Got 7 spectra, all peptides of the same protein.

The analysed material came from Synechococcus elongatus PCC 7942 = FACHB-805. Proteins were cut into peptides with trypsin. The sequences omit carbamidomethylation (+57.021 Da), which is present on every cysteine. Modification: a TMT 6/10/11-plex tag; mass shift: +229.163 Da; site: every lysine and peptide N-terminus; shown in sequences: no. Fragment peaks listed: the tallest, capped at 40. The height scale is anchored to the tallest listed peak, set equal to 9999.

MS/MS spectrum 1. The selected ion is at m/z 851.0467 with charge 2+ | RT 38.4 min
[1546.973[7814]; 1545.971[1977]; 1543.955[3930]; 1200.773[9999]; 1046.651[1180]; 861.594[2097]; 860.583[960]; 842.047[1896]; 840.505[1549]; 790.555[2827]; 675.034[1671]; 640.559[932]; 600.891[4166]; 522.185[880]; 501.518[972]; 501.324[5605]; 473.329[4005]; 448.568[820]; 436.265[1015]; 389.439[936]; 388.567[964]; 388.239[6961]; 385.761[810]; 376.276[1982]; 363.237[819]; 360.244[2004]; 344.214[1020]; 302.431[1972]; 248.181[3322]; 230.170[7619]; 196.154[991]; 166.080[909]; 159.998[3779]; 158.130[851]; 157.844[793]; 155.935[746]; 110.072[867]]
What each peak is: 230.170 (intact tag), 360.244 (a2), 376.276 (y1), 388.239 (b2), 473.329 (a3), 501.324 (b3), 600.891 (y7^2), 790.555 (y3), 840.505 (b6), 842.047 (prec-H2O^2), 861.594 (y4), 1200.773 (y7)
Best match: GTIPLEAGKK 99%

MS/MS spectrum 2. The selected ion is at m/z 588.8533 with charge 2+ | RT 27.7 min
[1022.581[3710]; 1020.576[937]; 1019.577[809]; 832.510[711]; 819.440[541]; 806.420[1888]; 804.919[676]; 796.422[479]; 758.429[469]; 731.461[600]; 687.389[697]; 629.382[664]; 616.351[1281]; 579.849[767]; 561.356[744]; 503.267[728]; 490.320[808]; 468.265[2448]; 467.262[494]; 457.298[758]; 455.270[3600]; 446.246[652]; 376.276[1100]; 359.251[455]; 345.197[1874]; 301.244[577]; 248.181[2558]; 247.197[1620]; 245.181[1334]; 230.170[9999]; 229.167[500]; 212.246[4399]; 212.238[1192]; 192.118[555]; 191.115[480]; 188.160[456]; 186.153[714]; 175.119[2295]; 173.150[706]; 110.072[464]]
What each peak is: 230.170 (intact tag), 345.197 (b1), 359.251 (y1-NH3), 376.276 (y1), 446.246 (b2), 490.320 (y2), 503.267 (b3), 561.356 (y3), 579.849 (prec-H2O^2), 616.351 (b4), 687.389 (b5), 731.461 (y5), 832.510 (y6)
Best match: DTGLANK 99%

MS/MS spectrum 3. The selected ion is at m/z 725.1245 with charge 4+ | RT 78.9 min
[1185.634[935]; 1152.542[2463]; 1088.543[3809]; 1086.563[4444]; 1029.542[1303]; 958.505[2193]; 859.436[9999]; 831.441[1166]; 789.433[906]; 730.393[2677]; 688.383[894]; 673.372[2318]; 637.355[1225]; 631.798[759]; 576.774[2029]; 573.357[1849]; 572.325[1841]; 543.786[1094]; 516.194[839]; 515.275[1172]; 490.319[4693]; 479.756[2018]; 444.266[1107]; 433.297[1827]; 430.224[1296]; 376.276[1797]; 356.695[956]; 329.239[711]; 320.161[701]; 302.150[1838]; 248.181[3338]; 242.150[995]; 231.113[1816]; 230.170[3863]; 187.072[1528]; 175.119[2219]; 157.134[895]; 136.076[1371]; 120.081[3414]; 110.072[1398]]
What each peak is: 120.081 (imm(F)), 187.072 (internal-GE), 230.170 (intact tag), 242.150 (internal-IQ), 302.150 (internal-FTA-H2O), 320.161 (internal-FTA), 329.239 (b1), 376.276 (y1), 433.297 (y2), 444.266 (b2), 490.319 (y3), 516.194 (internal-PSDTD), 572.325 (b4), 573.357 (y4-CH4SO), 576.774 (y9^2), 631.798 (y10-H2O^2), 637.355 (y4), 673.372 (b5), 688.383 (y5-CH4SO), 730.393 (b6), 789.433 (y6-CH4SO), 831.441 (a7), 859.436 (b7), 958.505 (b8), 1029.542 (b9), 1086.563 (b10), 1088.543 (y9-CH4SO), 1152.542 (y9), 1185.634 (b11)
Best match: VDGATGEVAGVFTAIQPSDTDM[+15.9949]GGK 99%

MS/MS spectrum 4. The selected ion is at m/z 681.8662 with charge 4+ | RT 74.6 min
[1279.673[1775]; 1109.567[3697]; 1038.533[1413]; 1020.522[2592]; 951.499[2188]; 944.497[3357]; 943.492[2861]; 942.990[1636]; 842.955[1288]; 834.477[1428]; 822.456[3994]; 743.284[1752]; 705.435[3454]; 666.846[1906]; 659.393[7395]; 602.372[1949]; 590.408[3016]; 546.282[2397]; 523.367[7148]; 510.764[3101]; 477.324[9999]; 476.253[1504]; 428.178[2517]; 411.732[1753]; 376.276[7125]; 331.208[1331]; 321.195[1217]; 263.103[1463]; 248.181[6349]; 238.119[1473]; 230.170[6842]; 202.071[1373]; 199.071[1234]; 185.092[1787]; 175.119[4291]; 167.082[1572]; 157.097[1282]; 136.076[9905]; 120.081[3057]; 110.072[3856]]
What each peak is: 136.076 (imm(Y)), 157.097 (internal-PS-CO), 167.082 (internal-PS-H2O), 185.092 (internal-PS), 230.170 (intact tag), 376.276 (y1), 428.178 (internal-PSAGD), 477.324 (y2), 590.408 (y3), 602.372 (b4), 659.393 (b5), 666.846 (y11^2), 705.435 (y4), 822.456 (b6), 834.477 (y5), 942.990 (y17-H2O^2), 943.492 (y17-NH3^2), 951.499 (b7), 1038.533 (b8), 1109.567 (b9), 1279.673 (b11)
Best match: GLTTGYESAVAIPSAGDAEDLTK 99%

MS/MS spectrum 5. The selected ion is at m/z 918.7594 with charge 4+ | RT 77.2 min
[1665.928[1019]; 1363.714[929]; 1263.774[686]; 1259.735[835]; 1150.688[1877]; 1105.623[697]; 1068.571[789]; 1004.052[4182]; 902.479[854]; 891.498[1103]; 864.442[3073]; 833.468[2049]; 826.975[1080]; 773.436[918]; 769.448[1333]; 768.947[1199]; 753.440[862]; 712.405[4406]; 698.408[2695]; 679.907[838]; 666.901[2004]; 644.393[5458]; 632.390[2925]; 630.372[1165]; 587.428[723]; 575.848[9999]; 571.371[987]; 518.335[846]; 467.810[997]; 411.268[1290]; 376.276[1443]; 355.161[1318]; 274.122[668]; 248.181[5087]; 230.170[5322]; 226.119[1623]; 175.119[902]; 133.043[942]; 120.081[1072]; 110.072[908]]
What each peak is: 120.081 (imm(F)), 133.043 (imm(C(cam))), 226.119 (internal-PQ), 230.170 (intact tag), 274.122 (internal-LC), 355.161 (internal-EPQ), 376.276 (y1), 411.268 (b3^2), 467.810 (b4^2), 518.335 (b5^2), 575.848 (b6^2), 587.428 (b1), 630.372 (y7^2), 632.390 (b7^2), 644.393 (y4), 679.907 (y8^2), 712.405 (b8^2), 753.440 (y9^2), 768.947 (b9^2), 769.448 (b9^2+i), 773.436 (y5), 826.975 (y10^2), 833.468 (b10^2), 891.498 (y11^2), 902.479 (y6), 1004.052 (y13^2), 1068.571 (y14^2), 1150.688 (b6), 1259.735 (y7), 1263.774 (b7), 1665.928 (b10)
Best match: KYALTDLCLEPQEFFVKEEPGNK 99%

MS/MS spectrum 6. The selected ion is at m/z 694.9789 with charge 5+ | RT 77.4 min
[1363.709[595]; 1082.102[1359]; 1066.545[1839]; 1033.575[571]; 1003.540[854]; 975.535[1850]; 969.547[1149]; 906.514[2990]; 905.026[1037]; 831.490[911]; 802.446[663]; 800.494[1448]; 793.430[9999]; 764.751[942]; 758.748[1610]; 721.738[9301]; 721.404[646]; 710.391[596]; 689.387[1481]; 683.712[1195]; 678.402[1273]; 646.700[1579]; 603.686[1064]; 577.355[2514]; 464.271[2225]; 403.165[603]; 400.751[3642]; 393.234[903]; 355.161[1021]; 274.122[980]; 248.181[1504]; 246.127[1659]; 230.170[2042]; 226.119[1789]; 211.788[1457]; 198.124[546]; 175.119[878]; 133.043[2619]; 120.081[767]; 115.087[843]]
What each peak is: 120.081 (imm(F)), 133.043 (imm(C(cam))), 175.119 (y1), 198.124 (internal-PQ-CO), 226.119 (internal-PQ), 230.170 (intact tag), 246.127 (internal-LC-CO), 274.122 (internal-LC), 355.161 (internal-EPQ), 393.234 (b1), 400.751 (y5^2), 403.165 (internal-CLE), 464.271 (b2), 577.355 (b3), 603.686 (y11^3), 646.700 (y12^3), 678.402 (b4), 689.387 (y13^3), 721.738 (y14^3), 764.751 (y15^3), 793.430 (b5), 800.494 (y5), 802.446 (y16^3), 831.490 (y10^2), 905.026 (y11^2), 906.514 (b6), 969.547 (y12^2), 1033.575 (y13^2), 1066.545 (b7), 1082.102 (y14^2)
Best match: YALTDLCLEPQEFFVKEEPGNKR 99%

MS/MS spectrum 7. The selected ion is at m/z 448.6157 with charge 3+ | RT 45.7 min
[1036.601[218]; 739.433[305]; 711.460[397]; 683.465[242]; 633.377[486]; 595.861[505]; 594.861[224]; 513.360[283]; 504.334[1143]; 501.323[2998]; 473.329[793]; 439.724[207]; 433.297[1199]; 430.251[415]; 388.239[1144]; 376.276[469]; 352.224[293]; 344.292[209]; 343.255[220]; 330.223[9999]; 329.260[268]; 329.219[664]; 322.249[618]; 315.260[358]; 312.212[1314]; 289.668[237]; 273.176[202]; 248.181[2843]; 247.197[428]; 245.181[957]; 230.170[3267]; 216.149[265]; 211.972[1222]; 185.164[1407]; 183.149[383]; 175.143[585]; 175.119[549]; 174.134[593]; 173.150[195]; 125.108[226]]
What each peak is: 230.170 (intact tag), 376.276 (y1), 388.239 (b2), 433.297 (y2), 473.329 (a3), 501.323 (b3), 504.334 (y3), 633.377 (y4), 683.465 (a5), 711.460 (b5)
Best match: GTIPLEAGK 99%

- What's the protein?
  Photosystem II extrinsic protein O (psbO, P11472).

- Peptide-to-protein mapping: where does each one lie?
  DTGLANK (40-46), GTIPLEAGK (56-64), GTIPLEAGKK (56-65), KYALTDLCLEPQEFFVKEEPGNK (65-87), YALTDLCLEPQEFFVKEEPGNKR (66-88), GLTTGYESAVAIPSAGDAEDLTK (191-213), VDGATGEVAGVFTAIQPSDTDMGGK (233-257).

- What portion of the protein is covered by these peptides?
  88 of its 277 residues (32%).